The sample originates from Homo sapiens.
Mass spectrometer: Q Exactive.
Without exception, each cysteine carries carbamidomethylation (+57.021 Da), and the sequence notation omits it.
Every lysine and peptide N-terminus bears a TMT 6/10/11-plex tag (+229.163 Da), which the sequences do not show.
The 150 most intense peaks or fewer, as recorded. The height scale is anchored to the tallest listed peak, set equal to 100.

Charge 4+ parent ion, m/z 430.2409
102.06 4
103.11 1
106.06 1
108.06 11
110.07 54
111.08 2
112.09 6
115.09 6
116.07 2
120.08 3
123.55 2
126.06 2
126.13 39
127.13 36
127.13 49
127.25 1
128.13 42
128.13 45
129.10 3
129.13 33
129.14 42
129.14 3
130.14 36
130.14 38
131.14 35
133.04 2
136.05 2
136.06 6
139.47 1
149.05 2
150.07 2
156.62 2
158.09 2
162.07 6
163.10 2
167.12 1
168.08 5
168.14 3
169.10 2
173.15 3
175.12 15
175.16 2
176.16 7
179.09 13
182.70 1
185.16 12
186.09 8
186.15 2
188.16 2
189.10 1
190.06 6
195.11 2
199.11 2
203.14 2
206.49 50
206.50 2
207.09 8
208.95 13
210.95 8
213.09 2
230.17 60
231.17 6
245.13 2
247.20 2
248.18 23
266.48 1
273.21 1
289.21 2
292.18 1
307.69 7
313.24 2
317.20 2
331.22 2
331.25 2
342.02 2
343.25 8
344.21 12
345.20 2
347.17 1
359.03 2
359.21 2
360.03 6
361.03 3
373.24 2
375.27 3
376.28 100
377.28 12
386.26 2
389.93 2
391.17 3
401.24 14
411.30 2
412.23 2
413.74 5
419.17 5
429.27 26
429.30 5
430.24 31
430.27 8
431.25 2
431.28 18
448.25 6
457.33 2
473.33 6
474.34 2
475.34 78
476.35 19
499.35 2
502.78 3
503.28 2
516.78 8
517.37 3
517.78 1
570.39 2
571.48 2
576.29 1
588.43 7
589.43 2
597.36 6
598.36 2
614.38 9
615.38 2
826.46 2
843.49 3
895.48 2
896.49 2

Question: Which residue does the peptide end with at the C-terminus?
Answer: Lysine (K).

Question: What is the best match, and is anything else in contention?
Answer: LRDPDS(+79.97)HIVK 99%

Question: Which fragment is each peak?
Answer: 110.07: imm H, 111.08: imm H 13C, 112.09: imm R-NH3, 126.13: tag reporter, 127.13: tag reporter, 127.13: tag reporter, 128.13: tag reporter, 128.13: tag reporter, 129.13: tag reporter, 129.14: tag reporter, 129.14: tag reporter, 130.14: tag reporter, 130.14: tag reporter, 131.14: tag reporter, 213.09: int(DP), 230.17: intact tag, 231.17: intact tag 13C, 307.69: b3++, 343.25: b1, 376.28: y1, 377.28: y1 13C, 413.74: b5++, 430.24: precursor++++, 457.33: y2-H2O, 475.34: y2, 476.35: y2 13C, 499.35: b2, 516.78: b7-H3PO4++, 588.43: y3, 589.43: y3 13C, 597.36: b3-NH3, 598.36: b3-NH3 13C, 614.38: b3, 615.38: b3 13C, 826.46: b5, 895.48: b6-H3PO4, 896.49: b6-H3PO4 13C

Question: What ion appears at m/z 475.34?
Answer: The peak at m/z 475.34 is y2: the last 2 residues (VK), charge 1+.

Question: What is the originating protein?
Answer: KIF-binding protein (KIFBP, Q96EK5), residues 495 to 504.